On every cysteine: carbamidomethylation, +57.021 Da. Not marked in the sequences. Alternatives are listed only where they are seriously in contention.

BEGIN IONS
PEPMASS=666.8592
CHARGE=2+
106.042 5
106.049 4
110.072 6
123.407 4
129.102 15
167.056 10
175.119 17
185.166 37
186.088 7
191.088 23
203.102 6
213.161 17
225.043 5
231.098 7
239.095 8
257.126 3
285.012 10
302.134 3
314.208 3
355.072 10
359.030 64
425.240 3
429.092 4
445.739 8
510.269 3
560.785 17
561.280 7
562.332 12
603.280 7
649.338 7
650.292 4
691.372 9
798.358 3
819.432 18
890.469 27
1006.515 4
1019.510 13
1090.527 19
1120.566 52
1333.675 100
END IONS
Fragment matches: 175.119: y1; 562.332: y5; 691.372: y6; 819.432: y7; 890.469: y8; 445.739: y8²⁺; 1019.510: y9; 510.269: y9²⁺; 1120.566: y10; 560.785: y10²⁺; 213.161: b2; 314.208: b3; 425.240: b4-H2O; 185.166: a2; 203.102: int. TE-CO; 231.098: int. TE; 302.134: int. TEA
First choice: LVTEAQESATKR (0.99)
PTMs: none
Formula: C55H97N17O21
Monoisotopic mass: 1331.7045 Da
Matched intensity: 44%
Bonds covered: 7 of 11
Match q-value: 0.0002
Protein: Large Ala/Glu-rich protein (SRIMR7_12445, A0ABY3YYP5)
Protein positions: 278-289
Residues the ladder does not order: L1-V2, S8-K11

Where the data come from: The specimen is from Streptomyces rimosus subsp. rimosus. Glass-bead lysis in ammonium bicarbonate, trifluoroethanol, DTT/iodoacetamide, trypsin digestion, SepPak cleanup; nanoLC C18 67 min gradient on Q Exactive Plus, data-dependent top 10 HCD; MaxQuant label-free quantification. The digest was prepared with trypsin. Fragments with a clear isotope pattern were recalculated as singly charged ions.